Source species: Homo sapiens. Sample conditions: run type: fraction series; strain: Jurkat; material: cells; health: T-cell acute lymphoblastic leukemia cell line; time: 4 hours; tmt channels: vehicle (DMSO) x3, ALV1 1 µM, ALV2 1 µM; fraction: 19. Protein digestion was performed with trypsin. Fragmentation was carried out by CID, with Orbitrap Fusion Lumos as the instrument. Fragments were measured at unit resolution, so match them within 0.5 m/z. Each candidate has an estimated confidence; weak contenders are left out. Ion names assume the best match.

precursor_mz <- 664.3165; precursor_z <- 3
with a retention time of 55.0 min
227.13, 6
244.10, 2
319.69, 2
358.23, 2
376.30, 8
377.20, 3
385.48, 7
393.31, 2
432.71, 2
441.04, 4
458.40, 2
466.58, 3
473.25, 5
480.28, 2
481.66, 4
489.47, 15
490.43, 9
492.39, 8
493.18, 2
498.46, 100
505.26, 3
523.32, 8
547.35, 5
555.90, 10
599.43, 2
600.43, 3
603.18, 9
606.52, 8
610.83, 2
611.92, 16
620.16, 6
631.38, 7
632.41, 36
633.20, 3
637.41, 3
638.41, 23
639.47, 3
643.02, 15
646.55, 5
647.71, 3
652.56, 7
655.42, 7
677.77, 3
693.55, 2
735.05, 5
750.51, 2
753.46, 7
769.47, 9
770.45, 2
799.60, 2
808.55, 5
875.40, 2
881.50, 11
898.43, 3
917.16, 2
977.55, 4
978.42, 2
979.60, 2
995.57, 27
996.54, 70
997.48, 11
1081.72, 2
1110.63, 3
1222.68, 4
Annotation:
ion	m/z
y1	376.30
y2	523.32
y3	638.41
y4	769.47
y5	898.43
y6	995.57
y6²⁺	498.46
y7	1110.63
y7²⁺	555.90
y9²⁺	693.55
b1	393.31
b2	492.39
b3	606.52
b4	753.46
b5	881.50
b6	996.54
b8	1222.68
b8²⁺	611.92
b10²⁺	735.05
b11²⁺	808.55
y6-H2O	977.55
y6-H2O²⁺	489.47
y3 13C	639.47
y4 13C	770.45
y6-H2O 13C	978.42
b6 13C	997.48
Matches:
#1 [TMT6plex]-YVNM[Oxidation]QDPEMDM[Oxidation]K[TMT6plex], probability 99%
Theoretical neutral mass: 1989.9252 Da
Share of listed intensity explained: 67%
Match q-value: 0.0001
Source protein: NADH dehydrogenase [ubiquinone] iron-sulfur protein 8, mitochondrial (NDUFS8, O00217)
Position in protein: 38-49
Precursor neutral mass: 1989.928 Da
Residues whose order the peaks leave open: none